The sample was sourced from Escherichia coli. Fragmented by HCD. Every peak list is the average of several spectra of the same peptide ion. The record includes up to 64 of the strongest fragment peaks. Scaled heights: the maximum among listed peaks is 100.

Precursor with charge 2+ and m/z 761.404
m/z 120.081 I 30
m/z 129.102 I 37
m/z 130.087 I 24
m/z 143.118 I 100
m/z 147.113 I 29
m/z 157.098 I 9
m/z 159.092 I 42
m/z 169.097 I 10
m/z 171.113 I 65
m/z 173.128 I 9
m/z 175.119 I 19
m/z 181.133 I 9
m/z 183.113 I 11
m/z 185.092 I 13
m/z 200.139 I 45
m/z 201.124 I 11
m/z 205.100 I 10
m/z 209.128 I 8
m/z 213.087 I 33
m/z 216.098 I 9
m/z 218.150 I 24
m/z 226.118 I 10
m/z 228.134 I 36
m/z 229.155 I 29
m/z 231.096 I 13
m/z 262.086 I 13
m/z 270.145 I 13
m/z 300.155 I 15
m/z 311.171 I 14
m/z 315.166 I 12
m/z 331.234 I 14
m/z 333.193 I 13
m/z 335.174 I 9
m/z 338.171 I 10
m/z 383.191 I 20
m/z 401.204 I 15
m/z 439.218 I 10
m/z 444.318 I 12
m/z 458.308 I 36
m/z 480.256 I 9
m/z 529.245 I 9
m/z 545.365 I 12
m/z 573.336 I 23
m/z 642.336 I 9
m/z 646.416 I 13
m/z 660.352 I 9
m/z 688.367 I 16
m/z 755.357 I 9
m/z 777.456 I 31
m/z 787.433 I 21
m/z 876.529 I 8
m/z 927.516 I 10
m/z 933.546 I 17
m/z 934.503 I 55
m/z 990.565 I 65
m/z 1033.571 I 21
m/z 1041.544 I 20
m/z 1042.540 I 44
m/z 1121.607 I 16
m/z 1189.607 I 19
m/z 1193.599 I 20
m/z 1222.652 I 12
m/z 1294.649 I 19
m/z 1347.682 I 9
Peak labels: y1-H2O+ (129.102) | y1-NH3+ (130.087) | a2+ (143.118) | y1+ (147.113) | b2+ (171.113) | y2-H2O+ (200.139) | y2-NH3+ (201.124) | y2+ (218.150) | b3+ (300.155) | y3+ (331.234) | b4-H2O+ (383.191) | b4+ (401.204) | y4+ (444.318) | y5+ (545.365) | y6+ (646.416) | y7+ (777.456) | y8+ (876.529) | y9+ (933.546) | y10+ (990.565) | y11+ (1121.607) | y12+ (1222.652)
Suggested sequence: GIETMGGVMTTLIAK
Confidence: 99%
PTMs: none
Chemical formula: C65H116N16O21S2
Matched intensity: 44%
Cleavages seen: 13 of 14
Protein: Chaperone protein DnaK (dnaK, P0A6Y8)
Residues whose order the peaks leave open: G1-I2